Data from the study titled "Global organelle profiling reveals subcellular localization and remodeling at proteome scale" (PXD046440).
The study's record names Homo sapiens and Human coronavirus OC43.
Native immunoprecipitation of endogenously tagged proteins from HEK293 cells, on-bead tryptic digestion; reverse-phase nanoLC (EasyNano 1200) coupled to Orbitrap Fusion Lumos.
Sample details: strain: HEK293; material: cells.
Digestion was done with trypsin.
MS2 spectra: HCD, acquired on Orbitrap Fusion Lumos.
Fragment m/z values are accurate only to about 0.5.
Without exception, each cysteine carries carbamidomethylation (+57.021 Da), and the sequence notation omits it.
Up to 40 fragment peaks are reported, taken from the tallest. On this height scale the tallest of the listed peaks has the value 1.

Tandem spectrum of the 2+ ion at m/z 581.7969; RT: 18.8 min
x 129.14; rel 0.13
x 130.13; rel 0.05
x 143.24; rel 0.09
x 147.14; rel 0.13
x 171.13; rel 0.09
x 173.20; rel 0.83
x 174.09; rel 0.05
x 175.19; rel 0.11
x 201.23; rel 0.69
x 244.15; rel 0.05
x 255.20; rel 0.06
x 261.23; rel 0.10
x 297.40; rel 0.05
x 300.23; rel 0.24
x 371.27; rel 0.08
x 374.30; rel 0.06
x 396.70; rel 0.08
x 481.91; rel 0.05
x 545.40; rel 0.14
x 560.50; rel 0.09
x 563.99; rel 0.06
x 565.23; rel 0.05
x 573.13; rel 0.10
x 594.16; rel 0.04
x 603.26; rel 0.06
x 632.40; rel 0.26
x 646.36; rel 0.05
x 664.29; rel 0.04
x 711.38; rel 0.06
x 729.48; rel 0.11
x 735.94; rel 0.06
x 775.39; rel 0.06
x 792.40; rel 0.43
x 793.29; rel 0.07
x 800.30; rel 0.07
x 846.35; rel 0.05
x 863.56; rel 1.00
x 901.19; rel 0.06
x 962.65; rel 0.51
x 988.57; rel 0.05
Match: SLVACSGNLNK
Est. probability: 99%
Close rivals: -
Mods: only the fixed ones; Theoretical neutral mass: 1161.5812 Da; Precursor error: -1.7 ppm; Explained intensity: 80%; Bonds covered: 8 of 10; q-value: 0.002; Source protein: Poly [ADP-ribose] polymerase 2 (PARP2, Q9UGN5); Protein positions: 161-171; Neutral mass: 1161.579 Da; Peptide ends: one end was not made by the enzyme; Order taken from the database: S1-L2, G7-N8
Fragment matches:
129.14,y1-18
147.14,y1
173.20,a2
201.23,b2
244.15,y2-17
261.23,y2
300.23,b3
371.27,b4
374.30,y3
396.70,y7^2
481.91,y9^2
545.40,y5
573.13,p-18^2
632.40,y6
775.39,y7-17
792.40,y7
793.29,y7 isotope
846.35,y8-17
863.56,y8
962.65,y9
988.57,a10